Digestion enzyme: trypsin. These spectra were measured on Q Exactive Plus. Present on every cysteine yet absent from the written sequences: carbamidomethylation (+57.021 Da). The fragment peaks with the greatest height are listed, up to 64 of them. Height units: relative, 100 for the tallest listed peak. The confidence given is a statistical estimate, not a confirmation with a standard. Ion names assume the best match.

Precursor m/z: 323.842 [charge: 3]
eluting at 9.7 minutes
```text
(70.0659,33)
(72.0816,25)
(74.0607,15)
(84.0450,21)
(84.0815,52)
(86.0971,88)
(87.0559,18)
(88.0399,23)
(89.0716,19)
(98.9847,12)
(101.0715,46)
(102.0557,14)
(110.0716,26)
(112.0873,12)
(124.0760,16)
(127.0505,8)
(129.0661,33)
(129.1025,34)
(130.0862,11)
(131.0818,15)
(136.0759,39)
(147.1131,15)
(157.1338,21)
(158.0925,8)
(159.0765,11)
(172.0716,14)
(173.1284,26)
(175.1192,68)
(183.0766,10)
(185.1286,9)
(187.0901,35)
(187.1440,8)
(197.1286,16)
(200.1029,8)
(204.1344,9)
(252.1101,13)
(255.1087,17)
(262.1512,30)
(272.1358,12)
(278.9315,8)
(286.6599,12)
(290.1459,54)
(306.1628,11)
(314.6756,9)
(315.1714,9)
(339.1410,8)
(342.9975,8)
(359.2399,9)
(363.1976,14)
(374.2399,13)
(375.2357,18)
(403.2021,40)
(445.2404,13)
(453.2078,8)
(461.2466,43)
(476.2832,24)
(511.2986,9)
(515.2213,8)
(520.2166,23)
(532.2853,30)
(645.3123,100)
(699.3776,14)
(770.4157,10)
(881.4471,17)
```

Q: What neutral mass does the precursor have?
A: 968.504 Da, i.e. (m/z − 1.00728) × 3.

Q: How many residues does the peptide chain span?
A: The peptide is 10 residues long.

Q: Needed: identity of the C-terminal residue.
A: Lysine, symbol K.

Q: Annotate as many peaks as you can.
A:
74.0607: y1^2+
84.0450: Q-17 immonium
84.0815: K-17 immonium
86.0971: L/I immonium
101.0715: Q immonium
110.0716: H immonium
129.1025: y1-18
130.0862: y1-17
147.1131: y1
183.0766: b2-17
200.1029: b2
204.1344: y2
374.2399: y4
403.2021: b9-18^2+
511.2986: y5
699.3776: y7
770.4157: y8
881.4471: y9-17

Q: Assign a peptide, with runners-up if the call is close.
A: AQASTHGIGK
Match confidence: 99%

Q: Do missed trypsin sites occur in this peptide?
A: Count: 0.

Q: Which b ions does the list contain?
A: b2.